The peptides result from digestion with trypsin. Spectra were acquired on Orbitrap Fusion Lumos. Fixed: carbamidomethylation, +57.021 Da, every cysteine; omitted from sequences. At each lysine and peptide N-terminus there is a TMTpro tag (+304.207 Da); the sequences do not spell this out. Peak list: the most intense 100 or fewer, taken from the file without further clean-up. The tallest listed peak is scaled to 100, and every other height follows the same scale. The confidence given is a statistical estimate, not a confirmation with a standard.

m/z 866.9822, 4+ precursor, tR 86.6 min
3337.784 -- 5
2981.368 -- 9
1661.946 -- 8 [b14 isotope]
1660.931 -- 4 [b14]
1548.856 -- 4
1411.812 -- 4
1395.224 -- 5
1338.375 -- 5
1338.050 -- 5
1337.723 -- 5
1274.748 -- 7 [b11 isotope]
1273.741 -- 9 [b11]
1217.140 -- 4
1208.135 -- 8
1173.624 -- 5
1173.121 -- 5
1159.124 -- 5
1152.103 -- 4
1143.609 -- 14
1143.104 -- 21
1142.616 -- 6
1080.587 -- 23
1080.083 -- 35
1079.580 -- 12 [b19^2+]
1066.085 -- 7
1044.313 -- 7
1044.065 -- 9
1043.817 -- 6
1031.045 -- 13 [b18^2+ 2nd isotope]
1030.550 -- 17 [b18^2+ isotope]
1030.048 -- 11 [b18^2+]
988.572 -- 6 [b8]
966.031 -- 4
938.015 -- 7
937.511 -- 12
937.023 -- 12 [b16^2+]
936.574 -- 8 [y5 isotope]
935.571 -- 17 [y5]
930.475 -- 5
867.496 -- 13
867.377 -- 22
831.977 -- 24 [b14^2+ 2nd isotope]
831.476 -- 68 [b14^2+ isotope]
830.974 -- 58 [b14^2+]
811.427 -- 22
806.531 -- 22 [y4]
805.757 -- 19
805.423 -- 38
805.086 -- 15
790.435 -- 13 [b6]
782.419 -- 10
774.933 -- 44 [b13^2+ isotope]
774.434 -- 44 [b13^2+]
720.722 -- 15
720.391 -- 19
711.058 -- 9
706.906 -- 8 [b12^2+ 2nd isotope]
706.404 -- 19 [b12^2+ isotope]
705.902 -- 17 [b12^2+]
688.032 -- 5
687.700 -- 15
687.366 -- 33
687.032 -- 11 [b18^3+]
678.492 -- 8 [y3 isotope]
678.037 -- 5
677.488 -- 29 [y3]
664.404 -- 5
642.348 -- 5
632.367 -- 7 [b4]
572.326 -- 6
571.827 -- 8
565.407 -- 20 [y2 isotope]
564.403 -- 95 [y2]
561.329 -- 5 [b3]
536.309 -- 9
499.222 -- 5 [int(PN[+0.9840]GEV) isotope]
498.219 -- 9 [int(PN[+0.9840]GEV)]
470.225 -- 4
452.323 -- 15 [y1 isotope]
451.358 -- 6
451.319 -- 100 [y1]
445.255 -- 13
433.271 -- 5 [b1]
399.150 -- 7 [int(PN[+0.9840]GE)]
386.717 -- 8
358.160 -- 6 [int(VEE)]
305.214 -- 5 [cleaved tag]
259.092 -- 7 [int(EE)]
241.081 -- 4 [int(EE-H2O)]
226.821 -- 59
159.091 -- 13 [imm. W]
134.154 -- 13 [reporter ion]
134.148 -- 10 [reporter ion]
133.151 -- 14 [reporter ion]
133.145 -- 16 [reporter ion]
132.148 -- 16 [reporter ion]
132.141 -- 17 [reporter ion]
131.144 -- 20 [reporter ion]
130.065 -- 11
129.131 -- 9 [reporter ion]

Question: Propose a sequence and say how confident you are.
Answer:
  QAGATGVVTALHHIPN[+0.9840]GEVWSVEEILK: highly likely, 95%

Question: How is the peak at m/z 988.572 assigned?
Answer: The signal at m/z 988.572 is annotated b8: the first 8 residues (QAGATGVV), charge 1+.

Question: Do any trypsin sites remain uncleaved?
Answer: It has none.

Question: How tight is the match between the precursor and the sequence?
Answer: Computed m/z 866.9813, giving +1.1 ppm error.

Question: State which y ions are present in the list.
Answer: y1, y2, y3, y4 and y5.